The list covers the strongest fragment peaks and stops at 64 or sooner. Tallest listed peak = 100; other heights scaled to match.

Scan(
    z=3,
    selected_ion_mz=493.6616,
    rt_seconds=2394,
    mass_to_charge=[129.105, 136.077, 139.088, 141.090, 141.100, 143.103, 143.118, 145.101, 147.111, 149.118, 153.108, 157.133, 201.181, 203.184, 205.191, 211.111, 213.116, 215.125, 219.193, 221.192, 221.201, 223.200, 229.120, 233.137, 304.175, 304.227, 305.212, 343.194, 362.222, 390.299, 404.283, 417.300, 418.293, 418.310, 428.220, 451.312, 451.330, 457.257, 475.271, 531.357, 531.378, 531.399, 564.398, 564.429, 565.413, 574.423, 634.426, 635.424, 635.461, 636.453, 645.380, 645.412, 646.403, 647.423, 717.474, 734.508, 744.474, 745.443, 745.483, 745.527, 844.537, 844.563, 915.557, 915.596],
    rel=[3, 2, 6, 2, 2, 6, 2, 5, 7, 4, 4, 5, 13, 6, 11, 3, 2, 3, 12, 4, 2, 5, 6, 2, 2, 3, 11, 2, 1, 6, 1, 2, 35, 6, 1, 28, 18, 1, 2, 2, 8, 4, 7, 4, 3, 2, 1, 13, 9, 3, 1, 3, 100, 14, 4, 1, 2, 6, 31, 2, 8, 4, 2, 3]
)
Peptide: (itraq8)-ILDVVALK(itraq8), near certain
Modifications: an iTRAQ 8-plex tag on the N-terminus and an iTRAQ 8-plex tag on K8
Molecular formula: C55[13C]14H123N15[15N]2O17
Theoretical neutral mass: 1477.9693 Da
Precursor error: -4.3 ppm
Matched intensity: 55%
Cleavages seen: 7 of 7
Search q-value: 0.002
Observed mass: 1477.963 Da
Fragment assignments:
ion	m/z
y1	451.312
y2	564.398
y3	635.424
y4	734.508
y7^2	531.357
b1	418.293
b2	531.378
b3	646.403
b4	745.483
b5	844.537
b6	915.596
y4-NH3	717.474
a1	390.299
cleaved tag	305.212

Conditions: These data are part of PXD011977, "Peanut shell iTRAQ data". The biological material was derived from Arachis hypogaea. The sample: run type: fraction series; material: shell; extract: high-pH reversed-phase peptide fraction; itraq channels: mixed treatment conditions. Protease for the digest: trypsin. Data were collected on TripleTOF 5600.